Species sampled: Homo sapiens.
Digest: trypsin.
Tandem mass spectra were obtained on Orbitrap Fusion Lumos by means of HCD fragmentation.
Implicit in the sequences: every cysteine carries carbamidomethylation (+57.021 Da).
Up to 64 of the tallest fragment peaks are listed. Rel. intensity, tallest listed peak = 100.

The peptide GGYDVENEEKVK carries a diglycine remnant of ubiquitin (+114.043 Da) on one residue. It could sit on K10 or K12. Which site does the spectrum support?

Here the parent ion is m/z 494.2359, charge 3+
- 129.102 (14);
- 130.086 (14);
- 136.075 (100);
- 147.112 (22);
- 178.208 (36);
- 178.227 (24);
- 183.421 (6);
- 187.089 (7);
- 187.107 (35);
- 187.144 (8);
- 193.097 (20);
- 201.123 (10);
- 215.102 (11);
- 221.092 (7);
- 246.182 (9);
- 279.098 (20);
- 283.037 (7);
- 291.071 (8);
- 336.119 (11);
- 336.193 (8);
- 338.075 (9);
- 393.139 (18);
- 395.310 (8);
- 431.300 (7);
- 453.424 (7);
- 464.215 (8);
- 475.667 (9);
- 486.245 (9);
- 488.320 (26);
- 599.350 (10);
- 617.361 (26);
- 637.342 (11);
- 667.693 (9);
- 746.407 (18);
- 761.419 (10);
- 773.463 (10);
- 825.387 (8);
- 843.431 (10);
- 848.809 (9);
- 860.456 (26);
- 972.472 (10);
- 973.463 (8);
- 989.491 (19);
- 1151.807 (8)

The assignment to K10 agrees with y1 at 147.112 and y2 at 246.182, while the assignment to K12 does not. Localized to K10: GGYDVENEEK[GG]VK.

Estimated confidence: near certain
Fragment matches:
147.112,y1 +K
246.182,y2 +V
488.320,y3 +K[GG]
617.361,y4 +E
746.407,y5 +E
860.456,y6 +N
989.491,y7 +E
393.139,b4
129.102,y1-H2O
130.086,y1-NH3
599.350,y4-H2O
843.431,y6-NH3
972.472,y7-NH3
486.245,y7-H2O(2+)
187.107,int DV-CO
193.097,int GY-CO
215.102,int DV
221.092,int GY
279.098,int YD
336.119,int GYD
136.075,imm(Y)